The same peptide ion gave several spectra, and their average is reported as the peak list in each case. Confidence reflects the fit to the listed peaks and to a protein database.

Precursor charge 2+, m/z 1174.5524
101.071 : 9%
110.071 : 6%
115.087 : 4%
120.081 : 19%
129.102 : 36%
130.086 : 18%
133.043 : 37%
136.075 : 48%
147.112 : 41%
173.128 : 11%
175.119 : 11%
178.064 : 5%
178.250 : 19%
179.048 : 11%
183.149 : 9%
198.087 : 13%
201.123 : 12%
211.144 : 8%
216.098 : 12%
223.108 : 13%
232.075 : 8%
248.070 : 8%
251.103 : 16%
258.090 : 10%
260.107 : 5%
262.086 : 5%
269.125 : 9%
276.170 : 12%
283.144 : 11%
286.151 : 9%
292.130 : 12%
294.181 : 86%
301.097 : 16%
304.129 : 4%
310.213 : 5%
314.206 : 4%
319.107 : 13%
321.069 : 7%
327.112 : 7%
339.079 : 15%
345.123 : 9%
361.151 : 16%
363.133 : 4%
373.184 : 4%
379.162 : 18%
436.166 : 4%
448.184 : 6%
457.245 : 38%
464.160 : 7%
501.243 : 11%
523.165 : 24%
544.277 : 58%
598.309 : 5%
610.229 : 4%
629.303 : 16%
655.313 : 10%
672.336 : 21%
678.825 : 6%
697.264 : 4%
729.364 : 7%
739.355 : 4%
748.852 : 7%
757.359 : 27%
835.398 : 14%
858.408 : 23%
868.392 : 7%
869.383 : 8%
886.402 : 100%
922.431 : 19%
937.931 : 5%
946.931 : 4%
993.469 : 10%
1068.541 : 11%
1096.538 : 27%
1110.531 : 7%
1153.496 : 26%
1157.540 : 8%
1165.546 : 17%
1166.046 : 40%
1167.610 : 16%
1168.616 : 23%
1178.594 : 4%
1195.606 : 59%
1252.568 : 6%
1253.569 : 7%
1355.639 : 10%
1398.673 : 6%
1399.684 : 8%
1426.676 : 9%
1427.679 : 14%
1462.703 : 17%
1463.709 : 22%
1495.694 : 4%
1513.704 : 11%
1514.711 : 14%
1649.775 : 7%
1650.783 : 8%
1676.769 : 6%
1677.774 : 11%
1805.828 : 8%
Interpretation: ERSQQQEPLVC[Carbamidomethyl]ASYQSYFK
Confidence: confident, 99%
Mods: carbamidomethylation on C11; Elemental formula: C102H154N28O34S; Calculated monoisotopic mass: 2347.0903 Da; Protein match: Keratin, type I cuticular Ha3-I (KRT33A, O76009)
Fragment assignments: 101.071 [imm. Q], 120.081 [imm. F], 129.102 [y1-H2O], 130.086 [y1-NH3], 133.043 [imm. C(cam)], 136.075 [imm. Y], 147.112 [y1], 183.149 [PL-CO internal], 198.087 [SQ-H2O internal], 211.144 [PL internal], 216.098 [SQ internal], 223.108 [SY-CO internal], 232.075 [C[Carbamidomethyl]A internal], 251.103 [SY internal], 260.107 [VC[Carbamidomethyl] internal], 269.125 [b2-NH3], 276.170 [y2-H2O], 286.151 [b2], 292.130 [YQ internal], 294.181 [y2], 301.097 [C[Carbamidomethyl]AS-H2O internal], 310.213 [PLV internal], 319.107 [C[Carbamidomethyl]AS internal], 361.151 [SYQ-H2O internal], 373.184 [b3], 379.162 [SYQ internal], 457.245 [y3], 501.243 [b4], 544.277 [y4], 598.309 [b10++], 629.303 [b5], 655.313 [y5-NH3], 672.336 [y5], 729.364 [a6], 739.355 [b6-H2O], 757.359 [b6], 835.398 [y6], 858.408 [a7], 868.392 [b7-H2O], 869.383 [b7-NH3], 886.402 [b7], 922.431 [y7], 993.469 [y8], 1068.541 [a9], 1096.538 [b9], 1153.496 [y9], 1165.546 [p-H2O++], 1166.046 [p-NH3++], 1167.610 [a10], 1168.616 [a10 iso1], 1195.606 [b10], 1252.568 [y10], 1253.569 [y10 iso1], 1355.639 [b11], 1398.673 [a12], 1399.684 [a12 iso1], 1426.676 [b12], 1427.679 [b12 iso1], 1462.703 [y12], 1463.709 [y12 iso1], 1495.694 [b13-H2O], 1513.704 [b13], 1514.711 [b13 iso1], 1676.769 [b14], 1677.774 [b14 iso1]

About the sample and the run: The sample was taken from Homo sapiens. Peptides were fragmented with HCD.